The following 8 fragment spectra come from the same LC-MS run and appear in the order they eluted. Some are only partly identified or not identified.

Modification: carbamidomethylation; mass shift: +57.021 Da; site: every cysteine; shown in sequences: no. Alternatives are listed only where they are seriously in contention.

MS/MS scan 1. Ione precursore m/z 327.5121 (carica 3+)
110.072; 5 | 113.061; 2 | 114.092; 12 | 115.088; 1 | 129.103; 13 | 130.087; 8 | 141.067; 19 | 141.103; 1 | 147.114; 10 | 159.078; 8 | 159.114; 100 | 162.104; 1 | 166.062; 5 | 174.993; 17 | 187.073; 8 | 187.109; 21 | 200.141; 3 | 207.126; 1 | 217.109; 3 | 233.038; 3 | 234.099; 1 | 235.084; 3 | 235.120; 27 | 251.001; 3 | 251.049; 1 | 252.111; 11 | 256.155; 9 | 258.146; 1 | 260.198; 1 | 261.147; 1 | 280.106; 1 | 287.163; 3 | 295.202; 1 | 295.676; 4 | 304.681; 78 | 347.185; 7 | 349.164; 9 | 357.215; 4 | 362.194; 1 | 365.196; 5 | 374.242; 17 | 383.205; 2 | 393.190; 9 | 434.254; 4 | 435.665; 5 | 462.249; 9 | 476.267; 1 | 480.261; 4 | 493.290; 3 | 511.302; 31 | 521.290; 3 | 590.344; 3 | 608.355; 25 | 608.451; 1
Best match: SVADPHNLK
Estimated confidence: 99%
PTMs: none; Elemental formula: C42H69N13O14; Order not fixed by the main ion series: S1-V2
Peaks accounted for: Imm-H = 110.072; y1-H2O+ = 129.103; y1-NH3+ = 130.087; y1+ = 147.114; int. AD-CO = 159.078; a2+ = 159.114; int. AD = 187.073; b2+ = 187.109; int. PH-CO = 207.126; int. PH = 235.120; int. HN = 252.111; y4++ = 256.155; b3+ = 258.146; y2+ = 260.198; y5++ = 304.681; int. PHN = 349.164; y3-NH3+ = 357.215; y6++ = 362.194; int. HNL = 365.196; y3+ = 374.242; int. PHNL = 462.249; y4-H2O+ = 493.290; y4+ = 511.302; y5+ = 608.355

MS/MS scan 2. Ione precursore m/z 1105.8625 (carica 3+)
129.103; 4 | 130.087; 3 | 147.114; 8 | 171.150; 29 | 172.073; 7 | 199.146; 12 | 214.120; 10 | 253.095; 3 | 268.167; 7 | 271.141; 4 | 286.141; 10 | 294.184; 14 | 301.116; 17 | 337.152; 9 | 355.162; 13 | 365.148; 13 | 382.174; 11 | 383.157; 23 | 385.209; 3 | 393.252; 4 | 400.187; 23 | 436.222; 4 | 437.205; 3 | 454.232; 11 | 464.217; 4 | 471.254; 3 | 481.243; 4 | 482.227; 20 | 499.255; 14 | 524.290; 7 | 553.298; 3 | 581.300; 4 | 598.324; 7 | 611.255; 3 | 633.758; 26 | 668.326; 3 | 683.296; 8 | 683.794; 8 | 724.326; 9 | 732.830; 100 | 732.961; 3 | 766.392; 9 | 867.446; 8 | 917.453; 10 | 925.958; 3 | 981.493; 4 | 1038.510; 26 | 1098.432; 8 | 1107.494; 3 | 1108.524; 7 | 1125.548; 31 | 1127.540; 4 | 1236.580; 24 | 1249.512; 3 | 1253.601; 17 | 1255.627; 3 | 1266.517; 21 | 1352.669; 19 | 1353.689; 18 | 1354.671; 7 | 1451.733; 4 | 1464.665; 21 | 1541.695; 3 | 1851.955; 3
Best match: VADPHNLKICCRVN[Deamidated]GEVVQSGNTNQMVFK
Estimated confidence: 60%
Runners-up: VADPHN[Deamidated]LKICCRVNGEVVQSGNTNQMVFK, 15%; VADPHNLKICCRVNGEVVQSGNTNQMVFK with an M+1 precursor, 10%
Species: Homo sapiens
Peaks accounted for (top candidate): y1-H2O+ = 129.103; y1-NH3+ = 130.087; y1+ = 147.114; b3+ = 286.141; y2+ = 294.184; int. GEVV = 385.209; y3+ = 393.252; y4+ = 524.290; y12-NH3++ = 668.326; y6+ = 766.392; y7+ = 867.446; y17-H2O++ = 917.453; y8+ = 981.493; y9+ = 1038.510; y10-NH3+ = 1108.524; y10+ = 1125.548; y11-NH3+ = 1236.580; y11+ = 1253.601; y12+ = 1352.669; y13+ = 1451.733

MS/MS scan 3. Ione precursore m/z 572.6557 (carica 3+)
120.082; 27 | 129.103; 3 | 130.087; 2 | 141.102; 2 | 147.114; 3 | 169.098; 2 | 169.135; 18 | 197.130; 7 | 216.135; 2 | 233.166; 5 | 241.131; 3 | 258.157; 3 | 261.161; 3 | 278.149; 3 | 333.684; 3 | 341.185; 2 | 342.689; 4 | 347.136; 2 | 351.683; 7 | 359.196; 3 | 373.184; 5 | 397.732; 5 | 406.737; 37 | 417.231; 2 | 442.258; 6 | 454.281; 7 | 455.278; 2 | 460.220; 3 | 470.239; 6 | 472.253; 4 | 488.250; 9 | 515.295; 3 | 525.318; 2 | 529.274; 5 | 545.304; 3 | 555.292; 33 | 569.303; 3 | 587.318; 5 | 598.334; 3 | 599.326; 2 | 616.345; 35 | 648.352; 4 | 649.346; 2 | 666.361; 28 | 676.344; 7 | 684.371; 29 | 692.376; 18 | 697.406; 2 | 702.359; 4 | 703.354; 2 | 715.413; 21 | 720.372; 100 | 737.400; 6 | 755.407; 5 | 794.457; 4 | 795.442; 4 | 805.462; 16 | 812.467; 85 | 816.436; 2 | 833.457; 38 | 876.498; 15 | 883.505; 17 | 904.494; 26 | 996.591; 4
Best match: RSEVTFLAPVTRPDK
Estimated confidence: 99%
PTMs: none; Elemental formula: C76H126N22O23; Species: Homo sapiens; Order not fixed by the main ion series: R1-E3, T5-F6, P13-D14
Peaks accounted for: Imm-F = 120.082; y1-H2O+ = 129.103; y1-NH3+ = 130.087; int. AP-CO = 141.102; y1+ = 147.114; int. AP = 169.098; int. PV-CO = 169.135; int. PV = 197.130; int. FL-CO = 233.166; int. TR = 258.157; int. FL = 261.161; b5-H2O++ = 278.149; y3-H2O+ = 341.185; b6-H2O++ = 351.683; y3+ = 359.196; b3+ = 373.184; y7-H2O++ = 397.732; y7++ = 406.737; b7++ = 417.231; y8++ = 442.258; int. PVTR = 454.281; int. TRPD = 470.239; b4+ = 472.253; y4+ = 515.295; b5-H2O+ = 555.292; y5-H2O+ = 598.334; y5+ = 616.345; int. PVTRPD = 666.361; a6+ = 692.376; y6-H2O+ = 697.406; b6-H2O+ = 702.359; y6+ = 715.413; b6+ = 720.372; y7-H2O+ = 794.457; y7-NH3+ = 795.442; a7+ = 805.462; y7+ = 812.467; b7-NH3+ = 816.436; b7+ = 833.457; a8+ = 876.498; y8+ = 883.505; b8+ = 904.494; y9+ = 996.591

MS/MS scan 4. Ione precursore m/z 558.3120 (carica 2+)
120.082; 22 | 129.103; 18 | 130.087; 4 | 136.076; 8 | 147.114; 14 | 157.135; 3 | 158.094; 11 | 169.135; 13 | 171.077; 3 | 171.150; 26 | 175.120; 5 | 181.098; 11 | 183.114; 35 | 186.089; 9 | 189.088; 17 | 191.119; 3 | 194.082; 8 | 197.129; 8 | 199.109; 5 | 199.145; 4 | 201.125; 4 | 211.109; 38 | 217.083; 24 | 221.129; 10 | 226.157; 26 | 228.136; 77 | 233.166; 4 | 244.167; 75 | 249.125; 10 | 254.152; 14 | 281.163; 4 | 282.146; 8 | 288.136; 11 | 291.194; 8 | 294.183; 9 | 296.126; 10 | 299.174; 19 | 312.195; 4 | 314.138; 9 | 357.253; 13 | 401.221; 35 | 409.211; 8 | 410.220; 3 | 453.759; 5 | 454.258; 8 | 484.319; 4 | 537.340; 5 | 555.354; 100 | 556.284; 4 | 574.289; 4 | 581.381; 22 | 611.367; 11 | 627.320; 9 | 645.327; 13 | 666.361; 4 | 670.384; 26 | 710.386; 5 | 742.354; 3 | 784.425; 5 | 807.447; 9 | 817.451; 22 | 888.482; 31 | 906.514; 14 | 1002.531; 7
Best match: LNAFDPTLPK
Estimated confidence: 99%
PTMs: none; Elemental formula: C52H82N12O15; Order not fixed by the main ion series: P6-T7
Peaks accounted for: Imm-F = 120.082; y1-H2O+ = 129.103; y1-NH3+ = 130.087; y1+ = 147.114; int. NA-CO = 158.094; int. PT-H2O = 181.098; int. NA = 186.089; int. PT = 199.109; b2-NH3+ = 211.109; y2-H2O+ = 226.157; b2+ = 228.136; y2+ = 244.167; b3-H2O+ = 281.163; b3-NH3+ = 282.146; int. PTL-H2O = 294.183; int. DPT-H2O = 296.126; b3+ = 299.174; int. PTL = 312.195; int. DPT = 314.138; y3+ = 357.253; y5-H2O+ = 537.340; y5+ = 555.354; y6+ = 670.384; y7+ = 817.451; y8+ = 888.482; y9+ = 1002.531

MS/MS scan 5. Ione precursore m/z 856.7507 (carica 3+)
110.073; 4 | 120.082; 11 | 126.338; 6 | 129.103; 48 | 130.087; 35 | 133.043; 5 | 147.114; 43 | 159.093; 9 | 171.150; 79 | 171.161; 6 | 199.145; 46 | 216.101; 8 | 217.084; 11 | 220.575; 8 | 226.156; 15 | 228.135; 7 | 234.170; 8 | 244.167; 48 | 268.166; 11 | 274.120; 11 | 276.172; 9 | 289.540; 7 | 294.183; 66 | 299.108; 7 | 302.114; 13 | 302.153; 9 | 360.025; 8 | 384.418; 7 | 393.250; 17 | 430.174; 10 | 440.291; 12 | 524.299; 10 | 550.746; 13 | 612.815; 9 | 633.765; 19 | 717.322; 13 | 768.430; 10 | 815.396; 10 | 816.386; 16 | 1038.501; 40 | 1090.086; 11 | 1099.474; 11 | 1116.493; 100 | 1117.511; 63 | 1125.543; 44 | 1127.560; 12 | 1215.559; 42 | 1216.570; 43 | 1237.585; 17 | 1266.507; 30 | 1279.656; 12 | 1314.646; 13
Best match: KICCRVNGEVVQSGNTNQMVFK
Estimated confidence: 90%
PTMs: only the fixed ones; Elemental formula: C106H178N34O34S3; Species: Homo sapiens; Order not fixed by the main ion series: K1-E9, V11-Q12, G14-Q18
Peaks accounted for: Imm-F = 120.082; y1-H2O+ = 129.103; y1-NH3+ = 130.087; Imm-C(cam) = 133.043; y1+ = 147.114; y2-H2O+ = 276.172; y2+ = 294.183; y3+ = 393.250; y4+ = 524.299; b9-NH3++ = 550.746; y9+ = 1038.501; b9+ = 1117.511; y10+ = 1125.543; b10+ = 1216.570

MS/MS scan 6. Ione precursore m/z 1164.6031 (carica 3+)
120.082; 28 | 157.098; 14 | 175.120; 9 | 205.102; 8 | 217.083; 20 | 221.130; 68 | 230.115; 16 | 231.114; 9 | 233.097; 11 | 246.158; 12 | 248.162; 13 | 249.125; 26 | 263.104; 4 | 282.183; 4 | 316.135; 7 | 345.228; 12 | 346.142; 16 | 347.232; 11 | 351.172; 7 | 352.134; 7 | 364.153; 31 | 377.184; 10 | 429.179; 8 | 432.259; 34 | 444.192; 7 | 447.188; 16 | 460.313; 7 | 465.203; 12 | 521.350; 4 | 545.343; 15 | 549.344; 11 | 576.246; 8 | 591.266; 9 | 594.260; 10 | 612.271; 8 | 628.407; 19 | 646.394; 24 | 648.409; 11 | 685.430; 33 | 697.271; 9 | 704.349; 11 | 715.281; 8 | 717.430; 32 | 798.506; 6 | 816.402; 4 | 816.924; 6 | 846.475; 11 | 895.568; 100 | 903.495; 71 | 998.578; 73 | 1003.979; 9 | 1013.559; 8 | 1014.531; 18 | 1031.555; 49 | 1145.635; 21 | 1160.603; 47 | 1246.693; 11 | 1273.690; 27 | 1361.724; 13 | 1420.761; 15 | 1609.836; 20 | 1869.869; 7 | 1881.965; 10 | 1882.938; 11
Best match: GGGVINLNAFDPTLPKTM[Oxidation]TQFLEQGEATLSVAR
Estimated confidence: 90%
PTMs: oxidation on M18; Elemental formula: C153H247N41O50S; Order not fixed by the main ion series: G1-Q20
Peaks accounted for: Imm-F = 120.082; y1+ = 175.120; y2+ = 246.158; y3+ = 345.228; int. TQF = 377.184; y4+ = 432.259; y5+ = 545.343; y6+ = 646.394; y7+ = 717.430; y15-NH3++ = 816.924; y8+ = 846.475; y9+ = 903.495; y10-H2O+ = 1013.559; y10-NH3+ = 1014.531; y10+ = 1031.555; y11+ = 1160.603; y12+ = 1273.690; y13+ = 1420.761

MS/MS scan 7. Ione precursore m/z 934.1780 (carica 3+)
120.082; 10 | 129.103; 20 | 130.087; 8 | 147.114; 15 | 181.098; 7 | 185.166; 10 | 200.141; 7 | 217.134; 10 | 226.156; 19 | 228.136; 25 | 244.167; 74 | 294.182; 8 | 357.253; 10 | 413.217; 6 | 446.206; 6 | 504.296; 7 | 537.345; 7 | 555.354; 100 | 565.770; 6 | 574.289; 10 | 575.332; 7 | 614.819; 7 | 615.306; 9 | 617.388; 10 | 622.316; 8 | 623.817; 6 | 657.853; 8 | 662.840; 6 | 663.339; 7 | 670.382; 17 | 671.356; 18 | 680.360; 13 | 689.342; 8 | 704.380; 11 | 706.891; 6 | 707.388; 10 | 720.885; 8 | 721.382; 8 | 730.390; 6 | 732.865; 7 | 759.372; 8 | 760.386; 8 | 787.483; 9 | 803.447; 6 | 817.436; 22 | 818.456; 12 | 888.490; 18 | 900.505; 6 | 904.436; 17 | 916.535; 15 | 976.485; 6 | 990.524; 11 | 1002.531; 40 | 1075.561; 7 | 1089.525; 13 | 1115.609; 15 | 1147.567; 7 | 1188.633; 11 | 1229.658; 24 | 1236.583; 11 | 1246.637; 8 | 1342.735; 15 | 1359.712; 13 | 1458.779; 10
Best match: LVGPHLGLETGNGGGVINLNAFDPTLPK
Estimated confidence: 99%
PTMs: none; Elemental formula: C126H202N34O38; Order not fixed by the main ion series: L1-H5, G7-L8, T10-N12, A21-F22, P24-T25
Peaks accounted for: Imm-F = 120.082; y1-H2O+ = 129.103; y1-NH3+ = 130.087; y1+ = 147.114; a2+ = 185.166; int. IN-CO = 200.141; y2-H2O+ = 226.156; int. IN = 228.136; y2+ = 244.167; y3+ = 357.253; int. NLNA = 413.217; b5+ = 504.296; y5-H2O+ = 537.345; y5+ = 555.354; b13-NH3++ = 614.819; b6+ = 617.388; y6+ = 670.382; b15-H2O++ = 671.356; b15++ = 680.360; b16-H2O++ = 720.885; b16-NH3++ = 721.382; b8+ = 787.483; y8+ = 888.490; b9+ = 916.535; y9+ = 1002.531; y10+ = 1115.609; b12+ = 1188.633; y11+ = 1229.658; y12+ = 1342.735; b15+ = 1359.712; b16+ = 1458.779

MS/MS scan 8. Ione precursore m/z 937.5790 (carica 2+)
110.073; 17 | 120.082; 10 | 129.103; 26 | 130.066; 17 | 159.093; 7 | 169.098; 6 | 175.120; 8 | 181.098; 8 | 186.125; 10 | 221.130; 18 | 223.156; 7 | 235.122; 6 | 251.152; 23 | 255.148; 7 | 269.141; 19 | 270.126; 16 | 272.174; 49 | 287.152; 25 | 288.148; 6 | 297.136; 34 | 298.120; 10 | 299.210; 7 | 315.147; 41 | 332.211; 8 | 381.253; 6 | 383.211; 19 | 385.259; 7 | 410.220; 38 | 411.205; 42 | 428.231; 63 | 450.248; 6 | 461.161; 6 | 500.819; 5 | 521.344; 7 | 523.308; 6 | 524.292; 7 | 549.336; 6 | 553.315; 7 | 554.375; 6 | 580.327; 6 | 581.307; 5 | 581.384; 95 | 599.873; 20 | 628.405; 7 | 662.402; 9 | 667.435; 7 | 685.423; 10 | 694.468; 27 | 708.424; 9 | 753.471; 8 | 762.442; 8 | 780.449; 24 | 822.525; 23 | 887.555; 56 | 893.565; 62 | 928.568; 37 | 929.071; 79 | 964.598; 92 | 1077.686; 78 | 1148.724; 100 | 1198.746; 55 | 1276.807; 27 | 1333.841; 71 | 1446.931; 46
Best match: [Carbamyl]-LSVARRALAAQLPVLPR
Estimated confidence: 99%
PTMs: carbamylation on the N-terminus; Elemental formula: C83H148N28O21; Species: Homo sapiens; Order not fixed by the main ion series: L1-R6, P13-V14
Peaks accounted for: a1+ = 129.103; y1+ = 175.120; y2-NH3+ = 255.148; y2+ = 272.174; y3+ = 385.259; b5-NH3+ = 553.315; y5+ = 581.384; y6+ = 694.468; b7-NH3+ = 780.449; y7+ = 822.525; y8+ = 893.565; precursor-NH3++ = 929.071; y9+ = 964.598; y10+ = 1077.686; y11+ = 1148.724

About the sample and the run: Organism of origin: Homo sapiens. MS/MS fragmentation: HCD.